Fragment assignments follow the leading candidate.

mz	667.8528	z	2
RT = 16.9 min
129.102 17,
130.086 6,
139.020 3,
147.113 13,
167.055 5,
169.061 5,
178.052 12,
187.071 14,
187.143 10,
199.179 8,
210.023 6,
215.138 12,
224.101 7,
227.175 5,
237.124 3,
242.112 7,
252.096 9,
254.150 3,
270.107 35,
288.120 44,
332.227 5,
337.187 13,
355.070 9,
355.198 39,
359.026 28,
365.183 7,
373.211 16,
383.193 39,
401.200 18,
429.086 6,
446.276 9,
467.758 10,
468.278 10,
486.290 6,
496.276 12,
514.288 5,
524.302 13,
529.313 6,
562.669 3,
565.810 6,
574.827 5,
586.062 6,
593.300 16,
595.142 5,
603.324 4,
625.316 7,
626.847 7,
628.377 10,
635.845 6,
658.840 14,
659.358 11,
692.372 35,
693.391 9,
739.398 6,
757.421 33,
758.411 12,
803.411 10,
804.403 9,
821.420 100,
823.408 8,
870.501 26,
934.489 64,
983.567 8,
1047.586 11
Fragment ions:
147.113,y1+
332.227,y3+
446.276,y4+
593.300,y5+
692.372,y6+
821.420,y7+
934.489,y8+
467.758,y8++
1047.586,y9+
524.302,y9++
574.827,y10++
603.324,y11++
187.071,b2+
288.120,b3+
401.200,b4+
514.288,b5+
129.102,y1-H2O+
130.086,y1-NH3+
529.313,y5-CH4SO+
628.377,y6-CH4SO+
757.421,y7-CH4SO+
803.411,y7-H2O+
804.403,y7-NH3+
870.501,y8-CH4SO+
565.810,y10-H2O++
169.061,b2-H2O+
270.107,b3-H2O+
383.193,b4-H2O+
496.276,b5-H2O+
625.316,b6-H2O+
373.211,a4+
486.290,a5+
658.840,parent-H2O++
187.143,int TL-CO
199.179,int LI-CO
215.138,int TL
227.175,int LI
Suggested sequence: EGTLIEVM[Oxidation]NGKK
Match probability: 99%
Elemental formula: C56H99N15O20S
Calculated mass: 1333.6912 Da
Mass error: -0.1 ppm
Backbone bonds with an ion: 10 of 11
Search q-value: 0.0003
Species: Bacillus subtilis

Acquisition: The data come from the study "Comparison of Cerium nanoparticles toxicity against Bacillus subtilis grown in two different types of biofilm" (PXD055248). Species: Bacillus subtilis. Sample conditions: strain: NCIB3610. Enzymatic digestion was performed using trypsin. Run on Q Exactive.